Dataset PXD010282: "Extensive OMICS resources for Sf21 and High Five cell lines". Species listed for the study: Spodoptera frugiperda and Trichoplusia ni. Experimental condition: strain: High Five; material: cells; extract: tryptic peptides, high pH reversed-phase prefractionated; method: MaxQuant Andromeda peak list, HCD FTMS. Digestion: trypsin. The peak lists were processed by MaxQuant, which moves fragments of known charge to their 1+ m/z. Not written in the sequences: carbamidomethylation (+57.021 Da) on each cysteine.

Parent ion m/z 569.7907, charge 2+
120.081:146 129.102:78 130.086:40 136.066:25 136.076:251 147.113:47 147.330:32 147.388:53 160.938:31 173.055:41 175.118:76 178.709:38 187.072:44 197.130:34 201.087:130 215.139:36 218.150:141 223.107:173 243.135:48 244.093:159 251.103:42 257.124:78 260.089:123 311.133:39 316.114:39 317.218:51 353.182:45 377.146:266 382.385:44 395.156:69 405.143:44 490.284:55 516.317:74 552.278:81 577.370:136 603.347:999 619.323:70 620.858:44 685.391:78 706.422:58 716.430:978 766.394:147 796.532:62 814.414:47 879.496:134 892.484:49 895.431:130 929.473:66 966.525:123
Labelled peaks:
y1 175.118
y4 516.317
y5 603.347
y6 716.430
y7 879.496
y8 966.525
b2 173.055
b3 260.089
b4-H2O 405.143
internal-SY-CO 223.107
internal-SY 251.103
immonium Y 136.076
Proposed peptide: GDSYLSEVLR
How sure: 0.99
Could also be: none
Calculated monoisotopic mass: 1137.5666 Da
Bonds covered: 6 of 9
Protein match: Uncharacterized protein LOC113502895 (LOC113502895, A0A7E5WIC7)
Order not fixed by the main ion series: G1-D2, E7-L9